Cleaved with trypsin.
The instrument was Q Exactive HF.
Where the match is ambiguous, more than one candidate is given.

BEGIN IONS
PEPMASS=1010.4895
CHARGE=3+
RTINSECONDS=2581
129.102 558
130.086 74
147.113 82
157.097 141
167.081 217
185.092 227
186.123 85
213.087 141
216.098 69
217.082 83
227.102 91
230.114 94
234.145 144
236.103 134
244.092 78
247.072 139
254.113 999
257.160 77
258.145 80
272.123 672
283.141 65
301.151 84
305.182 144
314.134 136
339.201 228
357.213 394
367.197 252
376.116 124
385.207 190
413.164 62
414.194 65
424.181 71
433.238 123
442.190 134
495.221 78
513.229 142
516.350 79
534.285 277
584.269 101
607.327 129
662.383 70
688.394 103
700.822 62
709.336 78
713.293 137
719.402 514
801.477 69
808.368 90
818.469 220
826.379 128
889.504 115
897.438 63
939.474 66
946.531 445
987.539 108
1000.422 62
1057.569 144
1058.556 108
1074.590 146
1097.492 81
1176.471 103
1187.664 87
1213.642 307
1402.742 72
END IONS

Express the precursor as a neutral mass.
3028.447 Da; that is (m/z − 1.00728) times 3.

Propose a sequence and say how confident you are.
PSSLPDTGAAAESEANENTLQGAVGKTQASK (0.99)

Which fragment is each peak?
y1 147.113
y2 234.145
y3 305.182
y4 433.238
y5 534.285
y6 662.383
y7 719.402
y8 818.469
y9 889.504
y10 946.531
y11 1074.590
y12 1187.664
y14 1402.742
b2 185.092
b3 272.123
b4 385.207
b9 826.379
b10 897.438
b12 1097.492
y1-H2O 129.102
y1-NH3 130.086
y11-NH3 1057.569
b2-H2O 167.081
b3-H2O 254.113
b4-H2O 367.197
b9-H2O 808.368
a2 157.097
a4 357.213
int GK 186.123
int PD 213.087
int NT 216.098
int DT 217.082
int TQ 230.114
int NE 244.092
int TQA-H2O 283.141
int TQA 301.151
int PDT 314.134
int PDTGA 442.190
int PDTGAA 513.229

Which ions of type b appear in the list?
b2, b3, b4, b9, b10 and b12.

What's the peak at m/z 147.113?
The ion y1 accounts for m/z 147.113: the last residue (K), charge 1+.

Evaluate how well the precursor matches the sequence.
The calculated value is m/z 1010.4934, and the resulting error is -3.9 ppm.

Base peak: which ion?
m/z 254.113: b3-H2O, the first 3 residues (PSS), charge 1+ after loss of water.